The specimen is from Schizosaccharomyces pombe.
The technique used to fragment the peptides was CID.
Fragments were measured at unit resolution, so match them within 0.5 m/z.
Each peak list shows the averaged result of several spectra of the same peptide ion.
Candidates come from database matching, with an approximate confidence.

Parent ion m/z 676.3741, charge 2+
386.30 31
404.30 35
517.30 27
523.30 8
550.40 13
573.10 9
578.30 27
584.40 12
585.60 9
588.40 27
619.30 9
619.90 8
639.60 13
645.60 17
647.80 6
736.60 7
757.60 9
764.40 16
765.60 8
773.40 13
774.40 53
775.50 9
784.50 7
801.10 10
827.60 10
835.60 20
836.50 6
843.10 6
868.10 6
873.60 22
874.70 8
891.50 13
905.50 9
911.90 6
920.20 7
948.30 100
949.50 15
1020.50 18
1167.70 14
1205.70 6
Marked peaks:
mz,ion
386.30,y3-H2O
404.30,y3
517.30,y4
578.30,b5
584.40,y9(2+)
588.40,y5
736.60,a6
764.40,b6
765.60,b6 isotope
774.40,y6
775.50,y6 isotope
835.60,b7
836.50,b7 isotope
873.60,y7
874.70,y7 isotope
948.30,b8
1020.50,y8
1167.70,y9
1205.70,b10
Candidate peptides:
1) ALFFVWALEQK (prob. 0.99)
Formula: C68H98N14O15
Calculated monoisotopic mass: 1350.7336 Da
Protein: tRNA (carboxymethyluridine(34)-5-O)-methyltransferase (trm9, Q10224)
Residues: 133-143